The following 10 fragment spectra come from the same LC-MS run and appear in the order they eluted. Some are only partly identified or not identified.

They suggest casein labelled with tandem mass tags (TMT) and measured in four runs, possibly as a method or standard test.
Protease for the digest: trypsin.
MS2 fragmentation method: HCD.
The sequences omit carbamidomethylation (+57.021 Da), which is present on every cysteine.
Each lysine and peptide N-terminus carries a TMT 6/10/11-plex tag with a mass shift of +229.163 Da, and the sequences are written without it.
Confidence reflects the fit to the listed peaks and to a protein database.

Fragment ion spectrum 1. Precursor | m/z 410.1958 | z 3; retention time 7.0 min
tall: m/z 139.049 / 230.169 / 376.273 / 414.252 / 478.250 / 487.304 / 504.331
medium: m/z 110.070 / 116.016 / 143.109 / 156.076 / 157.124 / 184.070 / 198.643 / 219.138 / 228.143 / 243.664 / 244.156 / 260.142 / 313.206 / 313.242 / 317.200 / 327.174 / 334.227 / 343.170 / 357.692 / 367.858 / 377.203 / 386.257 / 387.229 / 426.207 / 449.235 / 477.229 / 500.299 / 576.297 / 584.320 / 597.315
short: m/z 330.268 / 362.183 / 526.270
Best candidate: unidentified

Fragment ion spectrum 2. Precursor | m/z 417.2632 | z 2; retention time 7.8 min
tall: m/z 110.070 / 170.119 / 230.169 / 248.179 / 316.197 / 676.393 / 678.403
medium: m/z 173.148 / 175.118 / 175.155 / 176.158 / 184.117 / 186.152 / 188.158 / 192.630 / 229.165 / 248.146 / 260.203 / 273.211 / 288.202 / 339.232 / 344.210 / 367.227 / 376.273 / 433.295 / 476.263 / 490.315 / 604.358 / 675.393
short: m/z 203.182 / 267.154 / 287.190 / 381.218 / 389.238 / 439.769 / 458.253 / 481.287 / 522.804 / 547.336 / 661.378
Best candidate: no peptide assigned

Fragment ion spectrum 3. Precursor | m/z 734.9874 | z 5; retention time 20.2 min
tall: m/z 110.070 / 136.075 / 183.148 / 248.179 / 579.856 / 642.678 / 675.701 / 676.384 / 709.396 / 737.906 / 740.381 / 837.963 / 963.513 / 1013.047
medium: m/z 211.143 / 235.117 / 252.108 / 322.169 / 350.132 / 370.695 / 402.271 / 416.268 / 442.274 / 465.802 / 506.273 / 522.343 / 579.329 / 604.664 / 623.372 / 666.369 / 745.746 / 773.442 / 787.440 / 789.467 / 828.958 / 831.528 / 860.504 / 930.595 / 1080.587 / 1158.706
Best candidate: not identified

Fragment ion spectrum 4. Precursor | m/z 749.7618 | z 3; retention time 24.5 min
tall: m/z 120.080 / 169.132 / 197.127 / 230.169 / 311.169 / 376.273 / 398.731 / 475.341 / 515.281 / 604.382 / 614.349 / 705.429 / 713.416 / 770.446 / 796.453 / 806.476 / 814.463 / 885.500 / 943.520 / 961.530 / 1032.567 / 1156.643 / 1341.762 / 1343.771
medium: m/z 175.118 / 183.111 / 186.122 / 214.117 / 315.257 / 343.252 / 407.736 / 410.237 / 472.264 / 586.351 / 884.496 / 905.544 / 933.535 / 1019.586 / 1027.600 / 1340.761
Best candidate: unknown

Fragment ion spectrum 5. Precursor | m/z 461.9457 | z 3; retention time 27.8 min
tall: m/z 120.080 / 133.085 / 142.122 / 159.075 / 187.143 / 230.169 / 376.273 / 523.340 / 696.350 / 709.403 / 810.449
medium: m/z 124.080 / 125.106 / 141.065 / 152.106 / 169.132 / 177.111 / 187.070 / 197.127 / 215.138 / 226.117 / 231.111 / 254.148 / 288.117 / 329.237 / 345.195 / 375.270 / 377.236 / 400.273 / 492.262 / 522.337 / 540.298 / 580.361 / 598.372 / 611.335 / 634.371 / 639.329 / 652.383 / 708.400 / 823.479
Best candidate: no reliable match

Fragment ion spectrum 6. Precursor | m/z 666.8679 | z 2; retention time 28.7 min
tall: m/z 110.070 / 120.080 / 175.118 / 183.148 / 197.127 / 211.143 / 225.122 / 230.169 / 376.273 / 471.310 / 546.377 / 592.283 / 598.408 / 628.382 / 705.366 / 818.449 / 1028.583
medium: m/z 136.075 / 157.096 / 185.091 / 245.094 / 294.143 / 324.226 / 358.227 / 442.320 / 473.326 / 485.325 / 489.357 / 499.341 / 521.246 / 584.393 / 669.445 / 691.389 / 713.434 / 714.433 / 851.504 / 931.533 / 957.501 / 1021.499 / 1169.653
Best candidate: no confident match

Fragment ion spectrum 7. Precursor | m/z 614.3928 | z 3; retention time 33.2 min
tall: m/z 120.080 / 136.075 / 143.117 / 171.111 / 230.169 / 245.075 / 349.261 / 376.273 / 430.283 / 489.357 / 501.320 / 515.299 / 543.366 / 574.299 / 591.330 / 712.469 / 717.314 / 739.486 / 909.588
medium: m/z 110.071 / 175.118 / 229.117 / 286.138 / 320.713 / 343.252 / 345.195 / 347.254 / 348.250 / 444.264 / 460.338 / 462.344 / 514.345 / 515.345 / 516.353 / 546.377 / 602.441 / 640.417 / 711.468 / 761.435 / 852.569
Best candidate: none found

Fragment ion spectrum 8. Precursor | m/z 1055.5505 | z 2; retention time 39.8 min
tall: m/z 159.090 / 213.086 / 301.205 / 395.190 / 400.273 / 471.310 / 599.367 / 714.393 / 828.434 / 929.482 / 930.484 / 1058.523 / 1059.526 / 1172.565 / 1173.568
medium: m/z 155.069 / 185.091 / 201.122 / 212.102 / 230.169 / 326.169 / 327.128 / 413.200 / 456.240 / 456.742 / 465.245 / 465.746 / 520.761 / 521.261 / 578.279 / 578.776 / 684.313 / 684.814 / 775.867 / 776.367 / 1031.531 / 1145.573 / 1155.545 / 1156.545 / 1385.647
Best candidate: not identified

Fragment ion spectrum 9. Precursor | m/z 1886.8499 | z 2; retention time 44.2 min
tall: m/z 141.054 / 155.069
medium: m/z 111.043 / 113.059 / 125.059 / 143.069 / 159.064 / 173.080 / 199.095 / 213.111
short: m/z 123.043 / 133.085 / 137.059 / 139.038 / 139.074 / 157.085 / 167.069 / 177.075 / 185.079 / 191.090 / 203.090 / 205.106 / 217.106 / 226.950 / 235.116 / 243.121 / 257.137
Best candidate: unidentified

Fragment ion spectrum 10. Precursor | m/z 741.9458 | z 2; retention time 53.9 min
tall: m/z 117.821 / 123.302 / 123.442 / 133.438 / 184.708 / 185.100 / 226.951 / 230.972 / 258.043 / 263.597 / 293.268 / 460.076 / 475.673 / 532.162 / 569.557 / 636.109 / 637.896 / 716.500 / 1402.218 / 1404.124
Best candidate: no peptide assigned